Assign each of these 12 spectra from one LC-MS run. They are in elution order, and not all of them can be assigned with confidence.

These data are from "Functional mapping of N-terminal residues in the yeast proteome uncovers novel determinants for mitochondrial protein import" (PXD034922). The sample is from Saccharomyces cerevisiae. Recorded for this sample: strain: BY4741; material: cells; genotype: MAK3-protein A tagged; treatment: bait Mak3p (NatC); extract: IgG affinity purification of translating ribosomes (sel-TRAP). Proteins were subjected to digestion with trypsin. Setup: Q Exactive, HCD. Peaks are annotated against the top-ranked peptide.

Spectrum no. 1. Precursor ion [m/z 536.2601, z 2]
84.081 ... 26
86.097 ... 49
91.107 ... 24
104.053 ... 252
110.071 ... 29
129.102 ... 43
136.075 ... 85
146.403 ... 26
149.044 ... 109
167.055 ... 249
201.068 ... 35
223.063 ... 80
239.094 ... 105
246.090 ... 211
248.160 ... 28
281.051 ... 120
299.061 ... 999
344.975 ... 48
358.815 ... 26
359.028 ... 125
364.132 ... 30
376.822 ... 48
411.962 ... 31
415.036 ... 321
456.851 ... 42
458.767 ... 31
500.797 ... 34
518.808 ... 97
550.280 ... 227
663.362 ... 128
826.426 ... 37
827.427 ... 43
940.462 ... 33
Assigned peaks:
- y2+, 248.160
- y5+, 550.280
- y6+, 663.362
- y7+, 826.426
- y8+, 940.462
- b2+, 246.090
- y1-H2O+, 129.102
- immonium K-NH3, 84.081
- immonium L/I, 86.097
- immonium M, 104.053
- immonium Y, 136.075
Candidate: MNYISSQTK (confidence 0.99)
PTMs: none | Monoisotopic mass: 1070.5066 Da | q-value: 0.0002 | Residues whose order the peaks leave open: S5-Q7, T8-K9

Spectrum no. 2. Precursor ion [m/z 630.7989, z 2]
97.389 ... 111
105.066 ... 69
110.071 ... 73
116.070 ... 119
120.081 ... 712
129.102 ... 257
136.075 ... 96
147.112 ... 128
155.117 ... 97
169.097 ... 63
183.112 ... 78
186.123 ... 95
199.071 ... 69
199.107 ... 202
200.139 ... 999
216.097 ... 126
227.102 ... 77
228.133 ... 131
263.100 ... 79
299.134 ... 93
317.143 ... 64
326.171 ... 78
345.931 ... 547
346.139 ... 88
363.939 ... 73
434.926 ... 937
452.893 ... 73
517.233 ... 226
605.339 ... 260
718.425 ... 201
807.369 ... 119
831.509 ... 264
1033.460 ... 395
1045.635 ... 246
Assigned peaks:
- y1+, 147.112
- y6+, 807.369
- y8+, 1033.460
- y8++, 517.233
- b2+, 228.133
- y1-H2O+, 129.102
- y5-NH3++, 346.139
- a2+, 200.139
- internal PEV, 326.171
Candidate: NIPEVDEWMK (confidence 0.90)
PTMs: none | Monoisotopic mass: 1259.5856 Da | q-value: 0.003 | Residues whose order the peaks leave open: N1-I2, P3-E4, V5-M9

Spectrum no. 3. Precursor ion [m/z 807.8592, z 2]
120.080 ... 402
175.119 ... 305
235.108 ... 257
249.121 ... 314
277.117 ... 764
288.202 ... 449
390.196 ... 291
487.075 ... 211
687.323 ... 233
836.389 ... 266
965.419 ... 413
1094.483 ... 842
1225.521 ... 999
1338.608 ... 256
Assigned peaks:
- y1+, 175.119
- y2+, 288.202
- y7+, 836.389
- y8+, 965.419
- y9+, 1094.483
- y10+, 1225.521
- y11+, 1338.608
- b2+, 277.117
- b3+, 390.196
- a2+, 249.121
- immonium F, 120.080
Candidate: EFLMEEMNSTDLR (confidence 0.99)
PTMs: none | Monoisotopic mass: 1613.7065 Da | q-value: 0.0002 | Residues whose order the peaks leave open: E1-F2, M7-D11

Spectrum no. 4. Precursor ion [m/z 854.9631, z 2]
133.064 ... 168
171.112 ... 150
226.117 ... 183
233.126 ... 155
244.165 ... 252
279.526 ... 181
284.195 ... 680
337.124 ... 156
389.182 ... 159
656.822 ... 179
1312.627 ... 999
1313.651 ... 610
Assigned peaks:
- y11+, 1312.627
- y11++, 656.822
- b2+, 171.112
- b3+, 284.195
- internal PYQ, 389.182
Candidate: LGIIPYQEGTDIVYK (confidence 0.60)

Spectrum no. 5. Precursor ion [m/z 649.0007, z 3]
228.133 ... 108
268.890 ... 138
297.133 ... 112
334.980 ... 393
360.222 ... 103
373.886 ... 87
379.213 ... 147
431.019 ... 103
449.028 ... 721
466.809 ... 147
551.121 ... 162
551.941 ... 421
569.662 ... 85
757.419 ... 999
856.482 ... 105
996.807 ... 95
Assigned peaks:
- y3+, 360.222
- y7+, 757.419
- y7++, 379.213
- y8+, 856.482
- b2+, 228.133
Candidate: INPDNFSMGIVPNSVVNK (confidence 0.60)

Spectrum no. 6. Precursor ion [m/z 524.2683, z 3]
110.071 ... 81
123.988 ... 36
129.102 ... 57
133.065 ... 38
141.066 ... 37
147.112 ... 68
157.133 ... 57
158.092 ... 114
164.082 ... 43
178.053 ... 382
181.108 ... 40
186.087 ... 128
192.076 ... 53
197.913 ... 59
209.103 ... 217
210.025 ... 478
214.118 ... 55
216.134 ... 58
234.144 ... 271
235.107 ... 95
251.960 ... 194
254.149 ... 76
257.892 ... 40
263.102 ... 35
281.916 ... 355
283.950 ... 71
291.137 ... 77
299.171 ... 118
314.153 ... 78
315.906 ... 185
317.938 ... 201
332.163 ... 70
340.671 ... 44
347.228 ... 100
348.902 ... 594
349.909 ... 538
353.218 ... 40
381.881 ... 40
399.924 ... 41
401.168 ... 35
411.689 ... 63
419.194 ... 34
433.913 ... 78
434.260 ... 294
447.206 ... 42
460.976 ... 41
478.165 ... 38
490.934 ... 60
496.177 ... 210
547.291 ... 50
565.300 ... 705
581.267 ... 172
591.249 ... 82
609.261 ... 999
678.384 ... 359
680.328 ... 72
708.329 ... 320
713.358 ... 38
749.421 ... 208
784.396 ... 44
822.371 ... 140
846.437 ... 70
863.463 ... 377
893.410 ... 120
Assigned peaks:
- y1+, 147.112
- y9+, 893.410
- y9++, 447.206
- b5+, 565.300
- b6+, 678.384
- y1-H2O+, 129.102
- y6-NH3+, 591.249
- b5-H2O+, 547.291
- immonium H, 110.071
Candidate: HLDAKLSTPGAM(ox)GEK (confidence 0.35)

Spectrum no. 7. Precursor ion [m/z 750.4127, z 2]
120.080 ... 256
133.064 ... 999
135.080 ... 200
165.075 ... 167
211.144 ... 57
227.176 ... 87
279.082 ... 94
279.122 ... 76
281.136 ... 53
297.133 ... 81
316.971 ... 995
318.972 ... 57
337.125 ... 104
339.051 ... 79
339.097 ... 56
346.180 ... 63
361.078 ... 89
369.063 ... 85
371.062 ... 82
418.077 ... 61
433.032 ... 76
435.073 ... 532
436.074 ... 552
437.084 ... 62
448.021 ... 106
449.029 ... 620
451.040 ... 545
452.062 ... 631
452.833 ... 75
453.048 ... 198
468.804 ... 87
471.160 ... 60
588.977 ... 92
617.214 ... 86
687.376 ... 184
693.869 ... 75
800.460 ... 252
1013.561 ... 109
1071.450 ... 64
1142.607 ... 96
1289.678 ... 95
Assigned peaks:
- y3+, 346.180
- y6+, 687.376
- y7+, 800.460
- y9+, 1013.561
- y10+, 1142.607
- y11+, 1289.678
- y12++, 693.869
- b2+, 211.144
- immonium F, 120.080
Candidate: LPFENVIELVGNR (confidence 0.90)
PTMs: none | Monoisotopic mass: 1498.8144 Da | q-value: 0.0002 | Residues whose order the peaks leave open: N5-V6, E8-V10, G11-R13

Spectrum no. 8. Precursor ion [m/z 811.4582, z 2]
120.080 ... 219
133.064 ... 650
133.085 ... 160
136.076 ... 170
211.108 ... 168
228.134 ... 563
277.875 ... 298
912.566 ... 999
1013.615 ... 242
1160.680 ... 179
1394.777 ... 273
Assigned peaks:
- y8+, 912.566
- y9+, 1013.615
- y10+, 1160.680
- y12+, 1394.777
- b2+, 228.134
- b2-NH3+, 211.108
- immonium F, 120.080
- immonium Y, 136.076
Candidate: VQYAFTPGFPLIIR (confidence 0.90)
PTMs: none | Monoisotopic mass: 1620.9028 Da | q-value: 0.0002 | Residues whose order the peaks leave open: V1-Q2, Y3-A4, P7-R14

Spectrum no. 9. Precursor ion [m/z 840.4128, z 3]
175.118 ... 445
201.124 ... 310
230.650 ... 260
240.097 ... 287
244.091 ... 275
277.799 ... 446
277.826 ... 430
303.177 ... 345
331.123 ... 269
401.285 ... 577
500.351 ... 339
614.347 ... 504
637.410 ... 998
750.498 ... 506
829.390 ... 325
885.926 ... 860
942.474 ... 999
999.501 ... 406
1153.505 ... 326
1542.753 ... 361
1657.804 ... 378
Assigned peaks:
- y1+, 175.118
- y3+, 401.285
- y4+, 500.351
- y5+, 637.410
- y6+, 750.498
- y13+, 1542.753
- y14++, 829.390
- y15++, 885.926
- y16++, 942.474
- b3-H2O+, 244.091
- b4-H2O+, 331.123
- internal SI, 201.124
Candidate: SSSSSSILLDDDDSSSWLHVLIR (confidence 0.90)
PTMs: none | Monoisotopic mass: 2518.2187 Da | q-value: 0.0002 | Residues whose order the peaks leave open: S1-I7, D11-W17

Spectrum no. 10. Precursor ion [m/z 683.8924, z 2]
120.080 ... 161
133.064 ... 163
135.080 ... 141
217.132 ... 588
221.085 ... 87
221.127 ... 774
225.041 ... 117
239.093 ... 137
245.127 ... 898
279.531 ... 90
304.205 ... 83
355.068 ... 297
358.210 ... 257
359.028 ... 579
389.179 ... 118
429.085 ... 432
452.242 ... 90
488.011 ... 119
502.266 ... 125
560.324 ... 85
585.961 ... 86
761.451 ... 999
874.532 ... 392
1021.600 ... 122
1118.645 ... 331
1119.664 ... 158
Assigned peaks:
- y6+, 761.451
- y7+, 874.532
- y8+, 1021.600
- y9+, 1118.645
- a2+, 221.127
- internal PFL, 358.210
- internal PYQ, 389.179
- internal LPYQ, 502.266
- immonium F, 120.080
Candidate: TFPFLPYQILK (confidence 0.90)
PTMs: none | Monoisotopic mass: 1365.7697 Da | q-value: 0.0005 | Residues whose order the peaks leave open: T1-F2, P6-K11

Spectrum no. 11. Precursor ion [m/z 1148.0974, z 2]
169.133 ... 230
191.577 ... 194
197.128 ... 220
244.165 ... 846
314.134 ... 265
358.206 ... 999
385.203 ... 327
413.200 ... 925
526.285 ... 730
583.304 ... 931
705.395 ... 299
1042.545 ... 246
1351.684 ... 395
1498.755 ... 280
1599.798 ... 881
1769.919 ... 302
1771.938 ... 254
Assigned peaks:
- y2+, 244.165
- y3+, 358.206
- y6+, 705.395
- y13+, 1351.684
- y14+, 1498.755
- y15+, 1599.798
- y17+, 1769.919
- b3+, 314.134
- b4+, 413.200
- b5+, 526.285
- b6+, 583.304
- internal PV-CO, 169.133
- internal PV, 197.128
Candidate: (ac)-SSPVIGITFGNTSSSIAYINPK (confidence 0.90)
PTMs: acetylation on the N-terminus | Monoisotopic mass: 2294.1794 Da | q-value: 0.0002 | Residues whose order the peaks leave open: S1-P3, G10-I16, A17-I19, P21-K22

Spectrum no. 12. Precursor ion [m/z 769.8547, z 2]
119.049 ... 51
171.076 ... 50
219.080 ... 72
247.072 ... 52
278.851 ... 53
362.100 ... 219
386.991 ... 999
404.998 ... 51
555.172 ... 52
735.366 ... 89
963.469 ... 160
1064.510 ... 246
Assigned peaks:
- y6+, 735.366
- y8+, 963.469
- y9+, 1064.510
- b2+, 247.072
- b3+, 362.100
- a2+, 219.080
Candidate: DMDLTDILQMMGR (confidence 0.90)
PTMs: none | Monoisotopic mass: 1537.6939 Da | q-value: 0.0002 | Residues whose order the peaks leave open: D1-M2, D6-I7, L8-R13